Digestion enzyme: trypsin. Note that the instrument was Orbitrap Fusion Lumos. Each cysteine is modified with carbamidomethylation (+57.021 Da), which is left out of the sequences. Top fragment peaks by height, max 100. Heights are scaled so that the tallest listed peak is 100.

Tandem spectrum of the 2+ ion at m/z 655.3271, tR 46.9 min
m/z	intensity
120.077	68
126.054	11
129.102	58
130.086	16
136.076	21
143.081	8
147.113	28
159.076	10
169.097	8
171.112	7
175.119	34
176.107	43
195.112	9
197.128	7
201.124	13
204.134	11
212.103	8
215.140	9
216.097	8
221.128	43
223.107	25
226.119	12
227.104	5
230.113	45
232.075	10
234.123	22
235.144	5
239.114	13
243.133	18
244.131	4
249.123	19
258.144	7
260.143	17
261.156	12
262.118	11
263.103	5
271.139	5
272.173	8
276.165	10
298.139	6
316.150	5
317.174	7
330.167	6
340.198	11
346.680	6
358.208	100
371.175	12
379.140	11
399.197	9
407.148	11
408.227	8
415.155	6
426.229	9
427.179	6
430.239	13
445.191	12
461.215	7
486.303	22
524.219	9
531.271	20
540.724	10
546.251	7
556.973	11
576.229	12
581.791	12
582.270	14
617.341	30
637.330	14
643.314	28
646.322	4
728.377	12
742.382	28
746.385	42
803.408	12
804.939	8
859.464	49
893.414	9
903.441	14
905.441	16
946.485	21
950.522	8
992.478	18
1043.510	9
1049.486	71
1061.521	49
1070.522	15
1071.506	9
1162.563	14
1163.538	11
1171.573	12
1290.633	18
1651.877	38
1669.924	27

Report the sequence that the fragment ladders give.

The precursor at m/z 655.3271, charge 2+, has a neutral mass of 1308.640 Da.

y series, C-terminal end first, starting from the mass of water plus a proton (19.018):
y1 147.113: +128.095 = K
y2 204.134: +57.021 = G
y3 261.156: +57.022 = G
y4 358.208: +97.052 = P
y5 486.303: +128.095 = K
y6 617.341: +131.038 = M
y7 746.385: +129.044 = E
y8 859.464: +113.079 = L/I
y10 1061.521: +202.057 = a gap (could be D + S, in either order)
y11 1162.563: +101.042 = T
MH+ exceeds the last y ion by 147.08, corresponding to F

b series | from N-terminus | start H+ (1.007):
b2 249.123: +248.116 = a gap (could be F + T, in either order)
b 1049.486: +800.363 = an unassigned stretch
b 1163.538: +114.052 = possibly N, or G + G
The last b ion falls 128.10 short of MH+ minus water, which corresponds to K

That gives FT{202.057}LEMKPGGK; these steps do not settle the rest. Any L could be I.

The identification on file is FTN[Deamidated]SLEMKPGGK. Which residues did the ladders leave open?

N[Deamidated]S accounts for the 202.057 gap (calc. 202.059).
Calculated mass 1308.638 Da; observed 1308.640 Da.

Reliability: firm, 99%
Matched peaks:
y1-H2O 129.102
y1-NH3 130.086
y1 147.113
y2 204.134
int(PGG) 212.103
a2 221.128
y3-NH3 244.131
b2 249.123
y3 261.156
int(N[Deamidated]SL-H2O) 298.139
int(N[Deamidated]SL) 316.150
int(SLE) 330.167
y4-H2O 340.198
y4 358.208
y8²⁺ 430.239
int(N[Deamidated]SLE) 445.191
y5 486.303
y10²⁺ 531.271
b5-H2O 546.251
y11²⁺ 581.791
b11²⁺ 582.270
y6 617.341
prec-H2O²⁺ 646.322
y7-H2O 728.377
y7 746.385
y8 859.464
y10-H2O 1043.510
b9 1049.486
y10 1061.521
y11 1162.563
b11 1163.538